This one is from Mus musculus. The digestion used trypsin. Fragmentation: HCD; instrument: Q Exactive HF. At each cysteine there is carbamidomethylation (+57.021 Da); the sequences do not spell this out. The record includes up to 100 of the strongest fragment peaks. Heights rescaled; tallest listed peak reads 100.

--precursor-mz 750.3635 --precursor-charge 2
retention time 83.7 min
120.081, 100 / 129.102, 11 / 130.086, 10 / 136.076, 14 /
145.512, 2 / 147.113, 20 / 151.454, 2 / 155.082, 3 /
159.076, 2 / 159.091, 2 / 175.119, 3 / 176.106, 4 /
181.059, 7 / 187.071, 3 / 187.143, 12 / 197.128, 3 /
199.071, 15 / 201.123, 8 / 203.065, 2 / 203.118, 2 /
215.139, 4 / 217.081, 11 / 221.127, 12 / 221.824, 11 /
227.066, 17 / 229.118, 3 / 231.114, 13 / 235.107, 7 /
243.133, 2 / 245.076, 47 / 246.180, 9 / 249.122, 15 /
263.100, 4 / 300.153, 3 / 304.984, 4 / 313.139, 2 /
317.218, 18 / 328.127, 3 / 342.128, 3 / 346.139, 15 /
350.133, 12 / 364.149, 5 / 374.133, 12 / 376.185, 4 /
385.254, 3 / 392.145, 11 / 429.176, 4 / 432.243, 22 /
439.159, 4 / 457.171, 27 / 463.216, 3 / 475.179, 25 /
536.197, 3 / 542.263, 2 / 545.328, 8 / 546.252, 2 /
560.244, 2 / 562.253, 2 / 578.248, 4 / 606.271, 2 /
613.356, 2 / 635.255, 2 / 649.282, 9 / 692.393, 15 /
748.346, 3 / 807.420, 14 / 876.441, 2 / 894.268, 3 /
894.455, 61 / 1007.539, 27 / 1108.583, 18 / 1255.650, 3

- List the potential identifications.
  EDFTLSDFIN[Deamidated]AVK
Reliability: 0.99

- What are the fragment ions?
  * 120.081 = immonium F
* 129.102 = y1-H2O
* 130.086 = y1-NH3
* 147.113 = y1
* 159.076 = internal-N[Deamidated]A-CO
* 187.071 = internal-N[Deamidated]A
* 187.143 = internal-TL-CO
* 197.128 = internal-TL-H2O
* 201.123 = internal-LS
* 203.065 = internal-SD
* 215.139 = internal-TL
* 217.081 = a2
* 221.127 = internal-FT-CO
* 227.066 = b2-H2O
* 229.118 = internal-IN[Deamidated]
* 235.107 = internal-DF-CO
* 245.076 = b2
* 246.180 = y2
* 249.122 = internal-FT
* 263.100 = internal-DF
* 300.153 = internal-IN[Deamidated]A
* 317.218 = y3
* 350.133 = internal-SDF
* 364.149 = a3
* 374.133 = b3-H2O
* 376.185 = internal-DFI
* 392.145 = b3
* 432.243 = y4
* 463.216 = internal-LSDF
* 475.179 = b4-H2O
* 545.328 = y5
* 606.271 = b5
* 692.393 = y6
* 807.420 = y7
* 876.441 = y8-H2O
* 894.455 = y8
* 1007.539 = y9
* 1108.583 = y10
* 1255.650 = y11

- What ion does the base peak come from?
  m/z 120.081 corresponds to immonium F, i.e. the immonium ion of phenylalanine.

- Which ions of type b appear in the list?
  b2, b3 and b5.

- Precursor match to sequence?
  The deviation from the calculated m/z of 750.3668 is -4.5 ppm.